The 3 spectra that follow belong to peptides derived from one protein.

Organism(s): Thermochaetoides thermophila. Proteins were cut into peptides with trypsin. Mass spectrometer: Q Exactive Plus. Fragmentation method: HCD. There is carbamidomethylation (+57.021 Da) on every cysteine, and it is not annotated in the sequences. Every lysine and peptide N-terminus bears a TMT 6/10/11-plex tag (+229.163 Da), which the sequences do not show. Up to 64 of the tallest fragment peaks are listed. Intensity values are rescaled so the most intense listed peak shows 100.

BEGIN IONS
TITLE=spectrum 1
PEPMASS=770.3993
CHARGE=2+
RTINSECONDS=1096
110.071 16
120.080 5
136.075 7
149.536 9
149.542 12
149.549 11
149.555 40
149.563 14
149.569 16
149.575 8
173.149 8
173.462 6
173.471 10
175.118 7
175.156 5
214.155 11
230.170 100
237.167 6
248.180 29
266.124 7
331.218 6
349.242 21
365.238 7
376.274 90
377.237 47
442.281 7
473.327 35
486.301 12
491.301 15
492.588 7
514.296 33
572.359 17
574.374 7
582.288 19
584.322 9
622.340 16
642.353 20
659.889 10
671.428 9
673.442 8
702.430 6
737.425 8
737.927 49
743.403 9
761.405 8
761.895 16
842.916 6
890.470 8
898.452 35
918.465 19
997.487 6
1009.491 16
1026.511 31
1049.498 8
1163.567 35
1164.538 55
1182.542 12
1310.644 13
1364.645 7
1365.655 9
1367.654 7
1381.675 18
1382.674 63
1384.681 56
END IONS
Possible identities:
1. FHQEFMDK, 0.90
Annotated peaks:
m/z 376.27: y1+
m/z 491.30: y2+
m/z 622.34: y3+
m/z 898.45: y5+
m/z 1026.51: y6+
m/z 1163.57: y7+
m/z 582.29: y7++
m/z 377.24: b1+
m/z 514.30: b2+
m/z 642.35: b3+
m/z 918.47: b5+
m/z 1049.50: b6+
m/z 1164.54: b7+
m/z 1009.49: y6-NH3+
m/z 349.24: a1+
m/z 486.30: a2+
m/z 890.47: a5+
m/z 761.90: prec-NH3++
m/z 266.12: internal-HQ
m/z 110.07: imm H
m/z 120.08: imm F
m/z 230.17: intact tag

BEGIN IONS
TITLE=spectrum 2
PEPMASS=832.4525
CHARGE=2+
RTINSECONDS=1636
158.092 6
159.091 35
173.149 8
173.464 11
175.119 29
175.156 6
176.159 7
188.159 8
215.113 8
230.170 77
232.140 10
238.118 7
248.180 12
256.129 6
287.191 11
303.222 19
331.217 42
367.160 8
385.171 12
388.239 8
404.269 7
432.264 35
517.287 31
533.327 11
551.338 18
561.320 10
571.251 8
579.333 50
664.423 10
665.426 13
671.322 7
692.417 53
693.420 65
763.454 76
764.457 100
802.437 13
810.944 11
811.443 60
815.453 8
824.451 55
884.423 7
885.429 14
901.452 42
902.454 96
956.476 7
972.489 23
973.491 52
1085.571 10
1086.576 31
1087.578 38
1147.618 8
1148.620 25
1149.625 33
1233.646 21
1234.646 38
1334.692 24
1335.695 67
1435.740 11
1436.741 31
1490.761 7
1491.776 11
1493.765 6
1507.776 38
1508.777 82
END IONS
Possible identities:
1. TTFLAPGTEWVGR, 0.99
Annotated peaks:
m/z 175.12: y1+
m/z 232.14: y2+
m/z 517.29: y4+
m/z 901.45: y8+
m/z 972.49: y9+
m/z 1085.57: y10+
m/z 331.22: b1+
m/z 432.26: b2+
m/z 579.33: b3+
m/z 692.42: b4+
m/z 763.45: b5+
m/z 1147.62: b9+
m/z 158.09: y1-NH3+
m/z 215.11: y2-NH3+
m/z 884.42: y8-NH3+
m/z 561.32: b3-H2O+
m/z 303.22: a1+
m/z 404.27: a2+
m/z 551.34: a3+
m/z 664.42: a4+
m/z 238.12: internal-PGT-H2O
m/z 256.13: internal-PGT
m/z 385.17: internal-PGTE
m/z 571.25: internal-PGTEW
m/z 159.09: imm W
m/z 230.17: intact tag

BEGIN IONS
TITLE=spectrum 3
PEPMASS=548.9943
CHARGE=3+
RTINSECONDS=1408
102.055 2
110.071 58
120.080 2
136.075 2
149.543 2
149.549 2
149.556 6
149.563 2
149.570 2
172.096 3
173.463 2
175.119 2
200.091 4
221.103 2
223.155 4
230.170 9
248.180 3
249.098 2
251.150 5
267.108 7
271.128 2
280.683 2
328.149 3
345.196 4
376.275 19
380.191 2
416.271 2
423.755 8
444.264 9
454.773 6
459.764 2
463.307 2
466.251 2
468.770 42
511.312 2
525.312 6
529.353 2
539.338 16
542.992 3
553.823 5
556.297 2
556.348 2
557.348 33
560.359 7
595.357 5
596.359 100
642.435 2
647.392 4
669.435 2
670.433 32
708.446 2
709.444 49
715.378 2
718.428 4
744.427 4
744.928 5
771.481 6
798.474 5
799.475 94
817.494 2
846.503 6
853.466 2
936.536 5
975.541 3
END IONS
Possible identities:
1. DVLIEHLGYK, 0.99
Annotated peaks:
m/z 376.28: y1+
m/z 539.34: y2+
m/z 596.36: y3+
m/z 709.44: y4+
m/z 846.50: y5+
m/z 423.76: y5++
m/z 975.54: y6+
m/z 345.20: b1+
m/z 444.26: b2+
m/z 557.35: b3+
m/z 670.43: b4+
m/z 799.48: b5+
m/z 936.54: b6+
m/z 468.77: b6++
m/z 525.31: b7++
m/z 553.82: b8++
m/z 459.76: b6-H2O++
m/z 416.27: a2+
m/z 529.35: a3+
m/z 642.44: a4+
m/z 771.48: a5+
m/z 542.99: prec-H2O+++
m/z 223.16: internal-HL-CO
m/z 249.10: internal-EH-H2O
m/z 251.15: internal-HL
m/z 267.11: internal-EH
m/z 380.19: internal-IEH
m/z 102.06: imm E
m/z 110.07: imm H
m/z 136.08: imm Y
m/z 230.17: intact tag

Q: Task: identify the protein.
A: Glutamate pyruvate transaminase (CTHT_0044020, G0S8Z8, Chaetomium thermophilum).

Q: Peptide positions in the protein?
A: DVLIEHLGYK (90-99), TTFLAPGTEWVGR (462-474), FHQEFMDK (478-485).

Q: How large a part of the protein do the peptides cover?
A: 6% (31 of 488 residues).